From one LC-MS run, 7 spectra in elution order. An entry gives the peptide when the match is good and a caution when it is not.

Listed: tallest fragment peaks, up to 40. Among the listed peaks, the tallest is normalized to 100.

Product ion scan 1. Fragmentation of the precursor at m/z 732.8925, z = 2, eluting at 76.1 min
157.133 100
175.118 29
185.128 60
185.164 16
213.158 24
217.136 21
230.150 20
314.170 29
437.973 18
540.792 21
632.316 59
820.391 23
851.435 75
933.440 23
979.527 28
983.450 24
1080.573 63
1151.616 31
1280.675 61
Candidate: unknown
Observed mass: 1463.770 Da

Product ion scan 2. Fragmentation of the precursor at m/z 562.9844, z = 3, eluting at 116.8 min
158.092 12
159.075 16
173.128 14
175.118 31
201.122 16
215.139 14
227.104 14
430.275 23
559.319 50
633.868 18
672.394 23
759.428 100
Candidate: no reliable match
Observed mass: 1685.931 Da

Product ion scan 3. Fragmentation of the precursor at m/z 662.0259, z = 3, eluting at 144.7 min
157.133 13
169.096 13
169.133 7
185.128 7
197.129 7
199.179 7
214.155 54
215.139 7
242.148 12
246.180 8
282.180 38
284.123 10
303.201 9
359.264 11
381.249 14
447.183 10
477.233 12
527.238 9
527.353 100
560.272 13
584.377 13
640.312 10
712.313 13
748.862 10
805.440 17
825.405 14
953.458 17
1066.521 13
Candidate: (cam)-ALGGHFQGQLIYDPAIVK, 60%; else ALGGH(cam)FQGQLIYDPAIVK, 15%
Observed mass: 1983.056 Da
Peak labels (first sequence): 157.133 = internal AI-CO | 169.096 = internal PA | 185.128 = internal AI | 214.155 = a2 | 242.148 = b2 | 246.180 = y2 | 282.180 = internal PAI | 284.123 = internal DPA | 359.264 = y3 | 381.249 = internal PAIV | 447.183 = internal YDPA | 477.233 = b9++ | 527.353 = y5 | 640.312 = b6 | 805.440 = y7 | 825.405 = b8 | 953.458 = b9

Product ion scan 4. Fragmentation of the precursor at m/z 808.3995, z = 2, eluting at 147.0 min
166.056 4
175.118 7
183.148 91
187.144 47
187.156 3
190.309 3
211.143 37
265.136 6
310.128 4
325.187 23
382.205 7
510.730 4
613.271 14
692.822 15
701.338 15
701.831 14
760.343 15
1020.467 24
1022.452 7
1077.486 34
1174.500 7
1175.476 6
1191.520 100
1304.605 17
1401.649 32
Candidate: TIPINGPYFC(pam)YTR, 70%
Observed mass: 1614.784 Da
Peak labels: 175.118 = y1 | 183.148 = internal IP-CO | 187.144 = a2 | 211.143 = internal IP | 325.187 = internal PIN | 382.205 = internal PING | 510.730 = y7++ | 613.271 = y4 | 692.822 = y11-NH3++ | 701.338 = y11++ | 760.343 = y5 | 1020.467 = y7 | 1077.486 = y8 | 1174.500 = y9-NH3 | 1191.520 = y9 | 1304.605 = y10 | 1401.649 = y11

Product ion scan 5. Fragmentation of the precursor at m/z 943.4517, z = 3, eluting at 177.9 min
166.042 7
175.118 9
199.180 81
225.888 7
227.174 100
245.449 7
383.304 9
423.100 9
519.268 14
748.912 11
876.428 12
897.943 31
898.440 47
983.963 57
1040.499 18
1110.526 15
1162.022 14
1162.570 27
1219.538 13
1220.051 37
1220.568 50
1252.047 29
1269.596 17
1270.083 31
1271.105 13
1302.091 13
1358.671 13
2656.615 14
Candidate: LLVDC(cam)M(ox)LGDQTLFTRGDEVEASWR picked at isotope +1, 90%
Mods: carbamidomethylation on C5 and oxidation on M6
Backbone bonds with an ion: 7 of 23
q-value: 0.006
Observed mass: 2827.333 Da (M+1 peak)
Order not fixed by the main ion series: V3-M6, G8-D9, Q10-D17, E18-E20, A21-W23
Peak labels: 175.118 = y1 | 199.180 = a2 | 227.174 = b2 | 423.100 = internal DC(cam)M(ox) | 519.268 = y4 | 876.428 = y7 | 897.943 = y15++ | 898.440 = y15++ M+1 | 983.963 = y17++ | 1040.499 = y18++

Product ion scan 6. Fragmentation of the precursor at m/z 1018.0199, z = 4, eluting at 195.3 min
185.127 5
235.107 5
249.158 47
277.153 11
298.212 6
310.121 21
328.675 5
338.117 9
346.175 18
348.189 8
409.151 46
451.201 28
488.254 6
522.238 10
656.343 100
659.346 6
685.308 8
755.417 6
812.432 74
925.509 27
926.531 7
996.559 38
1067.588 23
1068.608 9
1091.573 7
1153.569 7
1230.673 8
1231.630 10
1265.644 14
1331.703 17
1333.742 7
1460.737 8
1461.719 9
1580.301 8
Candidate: unassigned
Observed mass: 4068.050 Da

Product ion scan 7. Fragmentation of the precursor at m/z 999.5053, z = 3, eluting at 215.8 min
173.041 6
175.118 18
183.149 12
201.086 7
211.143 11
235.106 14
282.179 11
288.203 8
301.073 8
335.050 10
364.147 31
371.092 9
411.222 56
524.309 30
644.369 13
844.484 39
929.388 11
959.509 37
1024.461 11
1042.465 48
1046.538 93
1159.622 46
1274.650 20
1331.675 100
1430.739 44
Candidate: YAEIDSSYIPIAEIVGDISDSLNEILR picked at isotope +1, 99%
Mods: none
Backbone bonds with an ion: 14 of 26
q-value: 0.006
Observed mass: 2995.494 Da (M+1 peak)
Order not fixed by the main ion series: Y1-A2, I4-Y8, P10-I14, S21-L22, N23-I25
Peak labels: 175.118 = y1 | 183.149 = internal IP-CO | 201.086 = internal AE | 211.143 = internal IP | 235.106 = b2 | 282.179 = internal PIA | 288.203 = y2 | 364.147 = b3 | 411.222 = internal PIAE | 644.369 = y5 | 844.484 = y7 | 929.388 = b8 | 959.509 = y8 | 1024.461 = b9-H2O | 1042.465 = b9 | 1046.538 = y9 | 1159.622 = y10 | 1274.650 = y11 | 1331.675 = y12 | 1430.739 = y13

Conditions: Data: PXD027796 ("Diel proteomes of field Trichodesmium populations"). Hand-picked colonies rinsed in filtered seawater, collected on 0.2 µm filters and flash frozen; SDS protein extraction, tube-gel trypsin digestion; 4 h C18 nanoLC gradient on a Q Exactive HF, MS1 m/z 380-1280, data-dependent acquisition. Conditions of this sample: organism: Trichodesmium; material: colonies of mixed morphology; setting: open ocean surface, subtropical Atlantic; extract: SDS protein extract, tryptic digest. Enzymatic digestion was performed using trypsin. Data acquired on Q Exactive HF.